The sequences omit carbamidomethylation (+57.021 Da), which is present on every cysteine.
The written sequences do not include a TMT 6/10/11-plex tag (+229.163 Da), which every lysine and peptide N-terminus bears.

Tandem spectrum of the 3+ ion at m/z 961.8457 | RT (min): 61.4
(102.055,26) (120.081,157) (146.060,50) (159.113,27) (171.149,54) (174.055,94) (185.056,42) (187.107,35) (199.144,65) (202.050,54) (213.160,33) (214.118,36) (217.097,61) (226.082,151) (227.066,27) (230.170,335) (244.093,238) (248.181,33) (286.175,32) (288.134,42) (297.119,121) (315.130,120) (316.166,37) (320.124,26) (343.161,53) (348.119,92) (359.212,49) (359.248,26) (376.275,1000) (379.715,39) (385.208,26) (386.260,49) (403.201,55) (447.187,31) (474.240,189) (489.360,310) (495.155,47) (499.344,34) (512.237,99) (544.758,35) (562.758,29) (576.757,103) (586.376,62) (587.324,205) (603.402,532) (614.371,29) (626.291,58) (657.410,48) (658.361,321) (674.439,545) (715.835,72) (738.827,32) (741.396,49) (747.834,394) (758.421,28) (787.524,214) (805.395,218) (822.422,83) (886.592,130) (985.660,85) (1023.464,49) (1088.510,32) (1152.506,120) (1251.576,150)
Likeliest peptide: EDIAM(+15.99)W(+31.99)EVNEAFSVVVLANIK, probability 90%
Modifications: oxidation on M5 and dioxidation on W6
Formula: C124[13C]8H209N27[15N]2O40S
Bond coverage: 15 of 20
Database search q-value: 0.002
Protein: Acetyl-CoA acetyltransferase, mitochondrial (Acat1, Q8QZT1)
Location: 342-362
Taxon: Mus musculus
Observed mass: 2882.515 Da
Stretches of unproven order: N9-V14
Fragment ions:
376.275 → y1
489.360 → y2
603.402 → y3
674.439 → y4
787.524 → y5
886.592 → y6
985.660 → y7
359.212 → b1
474.240 → b2
587.324 → b3
658.361 → b4
805.395 → b5
1023.464 → b6
1152.506 → b7
1251.576 → b8
359.248 → y1-NH3
657.410 → y4-NH3
741.396 → b5-CH4SO
1088.510 → b7-CH4SO
159.113 → int. SV-CO
171.149 → int. VV-CO
187.107 → int. SV
199.144 → int. VV
213.160 → int. VL
214.118 → int. VN
226.082 → int. NE-H2O
244.093 → int. NE
286.175 → int. SVV
297.119 → int. NEA-H2O
315.130 → int. NEA
320.124 → int. W(+31.99)E-CO
343.161 → int. EVN
348.119 → int. W(+31.99)E
447.187 → int. W(+31.99)EV
495.155 → int. M(+15.99)W(+31.99)E
102.055 → imm E
120.081 → imm F
230.170 → whole tag

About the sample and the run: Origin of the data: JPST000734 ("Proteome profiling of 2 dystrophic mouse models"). Species of origin: Mus musculus. Experimental condition: strain: C57BL/6 background; material: tibialis anterior muscle; health: mixed: healthy and Duchenne muscular dystrophy models; time: 16 weeks of age; multiplexed genotypes: wild type, mdx, mdx52 (3 mice each); fraction: IEF fraction 17. Digestion was done with trypsin. Setup: Q Exactive, HCD.